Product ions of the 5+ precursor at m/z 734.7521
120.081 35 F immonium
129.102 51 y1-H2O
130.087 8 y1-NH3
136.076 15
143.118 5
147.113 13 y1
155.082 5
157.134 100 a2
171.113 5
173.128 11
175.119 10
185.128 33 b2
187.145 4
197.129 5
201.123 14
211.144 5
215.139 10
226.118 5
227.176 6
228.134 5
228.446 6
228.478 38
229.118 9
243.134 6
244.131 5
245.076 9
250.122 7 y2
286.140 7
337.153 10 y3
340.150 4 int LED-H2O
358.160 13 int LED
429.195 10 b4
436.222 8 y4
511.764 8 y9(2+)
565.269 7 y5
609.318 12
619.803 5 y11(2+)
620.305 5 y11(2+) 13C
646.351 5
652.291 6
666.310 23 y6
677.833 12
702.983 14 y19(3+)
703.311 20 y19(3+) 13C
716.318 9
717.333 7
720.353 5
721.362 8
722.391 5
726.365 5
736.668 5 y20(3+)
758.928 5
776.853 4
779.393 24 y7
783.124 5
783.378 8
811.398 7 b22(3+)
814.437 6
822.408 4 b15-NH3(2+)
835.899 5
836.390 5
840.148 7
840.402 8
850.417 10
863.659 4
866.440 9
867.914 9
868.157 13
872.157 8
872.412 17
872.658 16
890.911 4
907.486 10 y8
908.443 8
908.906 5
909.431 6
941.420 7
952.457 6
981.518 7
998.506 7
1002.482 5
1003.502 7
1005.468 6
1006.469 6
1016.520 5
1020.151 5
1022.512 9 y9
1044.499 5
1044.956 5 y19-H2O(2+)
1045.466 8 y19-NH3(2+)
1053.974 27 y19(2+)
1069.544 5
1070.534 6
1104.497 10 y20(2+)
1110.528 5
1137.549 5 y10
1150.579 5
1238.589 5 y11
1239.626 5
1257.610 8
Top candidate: ALEDLAGFKELFQTPGHTEESMTDDKITEVSCK
Estimated confidence: 90%
Modifications: none; Share of listed intensity explained: 49%; Bonds covered: 15 of 32; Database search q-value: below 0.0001; Protein: Proliferation marker protein Ki-67 (MKI67, P46013); Species: Homo sapiens; Order not fixed by the main ion series: A1-L2, E3-D4, L5-Q13, P15-M22

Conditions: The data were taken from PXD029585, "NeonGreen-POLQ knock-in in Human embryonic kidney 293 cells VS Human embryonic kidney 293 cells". Species: Homo sapiens. Conditions of this sample: strain: HEK-293T; material: nuclear extract; extract: mNeonGreen-Trap immunoprecipitation. Proteolysis was carried out with trypsin. Which instrument and fragmentation? Orbitrap Exploris 480 and HCD.